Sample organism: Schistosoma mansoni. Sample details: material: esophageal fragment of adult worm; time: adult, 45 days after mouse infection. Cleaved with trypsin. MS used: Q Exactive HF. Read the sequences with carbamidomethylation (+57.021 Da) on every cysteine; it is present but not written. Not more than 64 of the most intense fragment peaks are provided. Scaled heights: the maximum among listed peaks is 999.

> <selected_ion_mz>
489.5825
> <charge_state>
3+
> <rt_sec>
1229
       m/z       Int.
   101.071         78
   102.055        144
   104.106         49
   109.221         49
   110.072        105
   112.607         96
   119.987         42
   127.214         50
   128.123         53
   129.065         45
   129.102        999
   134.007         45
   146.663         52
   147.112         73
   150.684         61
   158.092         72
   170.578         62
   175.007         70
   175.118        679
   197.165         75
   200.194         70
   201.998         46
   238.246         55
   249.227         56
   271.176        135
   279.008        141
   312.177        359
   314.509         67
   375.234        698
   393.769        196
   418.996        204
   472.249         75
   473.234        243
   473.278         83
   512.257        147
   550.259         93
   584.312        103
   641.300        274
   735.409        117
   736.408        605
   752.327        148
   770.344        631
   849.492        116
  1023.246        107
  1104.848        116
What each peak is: 101.07 -> immonium Q; 102.06 -> immonium E; 110.07 -> immonium H; 158.09 -> y1-NH3; 175.12 -> y1; 312.18 -> y2; 512.26 -> y4; 584.31 -> b5; 641.30 -> y5; 752.33 -> y6-H2O; 770.34 -> y6
Interpretation: KAQQQIEEAEHR, probability 0.99
Modifications: none
Monoisotopic mass: 1465.7274 Da
Intensity explained: 35%
Bonds covered: 6 of 11
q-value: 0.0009
Measured neutral mass: 1465.726 Da